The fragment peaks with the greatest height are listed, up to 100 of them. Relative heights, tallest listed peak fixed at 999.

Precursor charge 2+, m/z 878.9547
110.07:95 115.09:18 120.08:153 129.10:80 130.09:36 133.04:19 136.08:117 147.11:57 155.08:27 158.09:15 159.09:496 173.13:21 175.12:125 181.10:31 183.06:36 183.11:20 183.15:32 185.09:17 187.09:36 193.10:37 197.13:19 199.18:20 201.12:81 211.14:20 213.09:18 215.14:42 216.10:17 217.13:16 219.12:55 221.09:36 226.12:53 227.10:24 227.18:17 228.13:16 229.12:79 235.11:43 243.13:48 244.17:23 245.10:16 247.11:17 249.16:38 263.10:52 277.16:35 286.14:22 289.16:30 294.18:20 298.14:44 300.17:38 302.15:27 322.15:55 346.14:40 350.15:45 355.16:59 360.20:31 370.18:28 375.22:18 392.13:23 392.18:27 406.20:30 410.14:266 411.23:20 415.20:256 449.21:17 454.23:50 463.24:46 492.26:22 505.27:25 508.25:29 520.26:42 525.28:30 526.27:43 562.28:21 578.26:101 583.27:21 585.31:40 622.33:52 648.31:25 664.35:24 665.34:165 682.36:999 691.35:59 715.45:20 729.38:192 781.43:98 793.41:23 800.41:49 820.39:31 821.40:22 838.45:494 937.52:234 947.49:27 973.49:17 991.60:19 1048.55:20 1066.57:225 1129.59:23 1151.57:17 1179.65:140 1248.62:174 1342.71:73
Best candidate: DLWYLEVGVPPQANR (almost certain, 99%)
Mods: none | Share of listed intensity explained: 64% | Cleavages seen: 12 of 14 | Measured neutral mass: 1755.895 Da | Order not shown by the fragments: D1-L2, P11-Q12
What each peak is: 175.12 y1 | 289.16 y2 | 360.20 y3 | 585.31 y5 | 682.36 y6 | 781.43 y7 | 838.45 y8 | 937.52 y9 | 1066.57 y10 | 1179.65 y11 | 1342.71 y12 | 229.12 b2 | 415.20 b3 | 578.26 b4 | 691.35 b5 | 820.39 b6 | 158.09 y1-NH3 | 665.34 y6-NH3 | 1048.55 y10-H2O | 525.28 y10-NH3^2 | 201.12 a2 | 197.13 VP internal | 215.14 LE-CO internal | 226.12 PQ internal | 243.13 LE internal | 249.16 YL-CO internal | 277.16 YL internal | 286.14 EVG internal | 294.18 VPP internal | 300.17 LW internal | 322.15 WY-CO internal | 350.15 WY internal | 406.20 YLE internal | 463.24 LWY internal | 505.27 YLEV internal | 508.25 PPQAN internal | 136.08 Y immonium | 159.09 W immonium

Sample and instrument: Species in the dataset: Spodoptera frugiperda and Trichoplusia ni. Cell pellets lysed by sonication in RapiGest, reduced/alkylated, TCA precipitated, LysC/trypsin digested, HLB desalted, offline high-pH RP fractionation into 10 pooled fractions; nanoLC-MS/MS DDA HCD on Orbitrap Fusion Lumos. Sample conditions: strain: Sf21; material: cells; extract: tryptic peptides, high pH reversed-phase prefractionated; method: MaxQuant Andromeda peak list, HCD FTMS. Peptides were generated by digestion with trypsin. Where isotope peaks gave a fragment's charge, it was converted to its singly charged m/z.